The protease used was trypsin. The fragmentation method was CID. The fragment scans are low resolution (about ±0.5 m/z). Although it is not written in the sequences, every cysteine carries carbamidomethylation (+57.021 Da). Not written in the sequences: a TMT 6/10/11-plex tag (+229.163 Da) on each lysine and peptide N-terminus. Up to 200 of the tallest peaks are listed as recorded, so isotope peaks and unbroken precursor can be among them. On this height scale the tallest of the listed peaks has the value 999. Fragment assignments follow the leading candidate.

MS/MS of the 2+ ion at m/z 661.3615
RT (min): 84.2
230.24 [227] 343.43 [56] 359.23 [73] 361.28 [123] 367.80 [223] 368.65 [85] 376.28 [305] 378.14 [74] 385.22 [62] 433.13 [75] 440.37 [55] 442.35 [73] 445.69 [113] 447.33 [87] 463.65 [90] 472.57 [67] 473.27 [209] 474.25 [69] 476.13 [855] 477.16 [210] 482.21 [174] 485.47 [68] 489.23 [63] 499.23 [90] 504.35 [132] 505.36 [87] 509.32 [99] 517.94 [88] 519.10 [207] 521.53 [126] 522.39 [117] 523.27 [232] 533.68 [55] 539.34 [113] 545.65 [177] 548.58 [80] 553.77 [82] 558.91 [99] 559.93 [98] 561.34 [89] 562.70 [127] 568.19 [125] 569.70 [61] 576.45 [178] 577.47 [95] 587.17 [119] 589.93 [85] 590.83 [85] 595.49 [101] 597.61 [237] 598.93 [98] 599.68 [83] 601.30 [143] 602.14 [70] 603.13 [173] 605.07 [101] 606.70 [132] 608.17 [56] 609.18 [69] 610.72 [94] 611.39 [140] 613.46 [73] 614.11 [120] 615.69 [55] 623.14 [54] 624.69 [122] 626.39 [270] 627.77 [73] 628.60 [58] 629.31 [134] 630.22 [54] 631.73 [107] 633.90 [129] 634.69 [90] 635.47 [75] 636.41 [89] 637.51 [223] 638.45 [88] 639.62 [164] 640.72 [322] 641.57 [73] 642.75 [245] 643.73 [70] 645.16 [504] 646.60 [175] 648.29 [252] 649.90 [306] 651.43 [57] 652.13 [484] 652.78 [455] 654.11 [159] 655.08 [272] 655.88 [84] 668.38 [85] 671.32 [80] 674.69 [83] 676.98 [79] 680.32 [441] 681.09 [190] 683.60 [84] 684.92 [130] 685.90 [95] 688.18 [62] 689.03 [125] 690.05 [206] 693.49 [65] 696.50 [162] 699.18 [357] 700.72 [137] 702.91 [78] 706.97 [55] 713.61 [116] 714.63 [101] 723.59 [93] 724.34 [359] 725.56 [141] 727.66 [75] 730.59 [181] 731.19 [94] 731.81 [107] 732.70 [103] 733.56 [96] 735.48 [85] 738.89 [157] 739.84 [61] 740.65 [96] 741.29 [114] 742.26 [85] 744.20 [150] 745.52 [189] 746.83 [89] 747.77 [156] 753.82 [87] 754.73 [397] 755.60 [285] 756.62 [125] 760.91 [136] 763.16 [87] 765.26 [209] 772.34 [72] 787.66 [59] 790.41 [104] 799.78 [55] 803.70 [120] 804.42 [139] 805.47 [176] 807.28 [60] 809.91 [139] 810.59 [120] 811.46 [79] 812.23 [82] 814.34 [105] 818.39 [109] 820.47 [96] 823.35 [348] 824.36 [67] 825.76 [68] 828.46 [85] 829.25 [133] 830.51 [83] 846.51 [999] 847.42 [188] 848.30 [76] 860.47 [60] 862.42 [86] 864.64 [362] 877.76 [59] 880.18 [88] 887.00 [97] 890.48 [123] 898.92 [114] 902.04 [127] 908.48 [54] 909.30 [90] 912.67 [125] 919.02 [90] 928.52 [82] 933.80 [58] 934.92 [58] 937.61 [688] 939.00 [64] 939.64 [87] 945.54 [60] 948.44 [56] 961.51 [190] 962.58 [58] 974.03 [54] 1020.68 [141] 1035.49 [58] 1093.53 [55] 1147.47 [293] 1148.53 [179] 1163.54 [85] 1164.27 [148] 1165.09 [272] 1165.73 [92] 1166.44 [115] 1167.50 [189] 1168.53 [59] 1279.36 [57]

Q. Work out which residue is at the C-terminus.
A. Residue: arginine (R).

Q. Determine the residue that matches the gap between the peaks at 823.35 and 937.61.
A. Taking the difference yields 114.26, in agreement with asparagine (N), residue mass 114.04.

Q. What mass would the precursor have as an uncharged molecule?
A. Computed: 1320.708 Da. Method: (m/z − 1.00728) × 2.

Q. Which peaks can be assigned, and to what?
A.
385.22 y3 +PLR
499.23 y4 +N
745.52 y6 +FV
846.51 y7 +T
961.51 y8 +D
361.28 b1 +M
476.13 b2 +D
724.34 b4 +TF
823.35 b5 +V
937.61 b6 +N
1147.47 b8 +PL
652.13 parent-H2O++
477.16 b2 isotope
824.36 b5 isotope
847.42 y7 isotope
962.58 y8 isotope
1148.53 b8 isotope

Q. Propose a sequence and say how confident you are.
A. MDTFVNPLR
Conf.: 0.99
Other contenders: none found